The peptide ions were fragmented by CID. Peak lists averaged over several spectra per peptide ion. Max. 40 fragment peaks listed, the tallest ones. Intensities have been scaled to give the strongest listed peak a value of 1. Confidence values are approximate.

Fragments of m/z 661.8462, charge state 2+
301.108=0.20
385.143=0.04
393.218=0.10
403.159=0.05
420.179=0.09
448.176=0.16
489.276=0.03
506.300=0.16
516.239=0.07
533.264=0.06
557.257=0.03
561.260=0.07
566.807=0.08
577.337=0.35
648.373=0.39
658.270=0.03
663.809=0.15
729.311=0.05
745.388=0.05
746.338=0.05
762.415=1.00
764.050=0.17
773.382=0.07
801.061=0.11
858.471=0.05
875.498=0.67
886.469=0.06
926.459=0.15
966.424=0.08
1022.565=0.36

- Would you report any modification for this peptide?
  No, nothing to report.

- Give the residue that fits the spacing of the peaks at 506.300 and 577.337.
  The residue mass of alanine (A) is 71.037, which matches the gap of 71.037.

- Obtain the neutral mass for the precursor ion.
  Subtract 1.00728 from the m/z and multiply the result by 2: 1321.678 Da.

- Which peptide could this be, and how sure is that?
  GDQFLNAALFAR (confidence 99%)

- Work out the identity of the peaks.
  301.11 is b3+, 393.22 is y3+, 420.18 is a4+, 448.18 is b4+, 489.28 is y4-NH3+, 506.30 is y4+, 533.26 is a5+, 561.26 is b5+, 577.34 is y5+, 648.37 is y6+, 658.27 is b6-NH3+, 729.31 is b7-NH3+, 745.39 is y7-NH3+, 746.34 is b7+, 762.42 is y7+, 858.47 is y8-NH3+, 875.50 is y8+, 1022.57 is y9+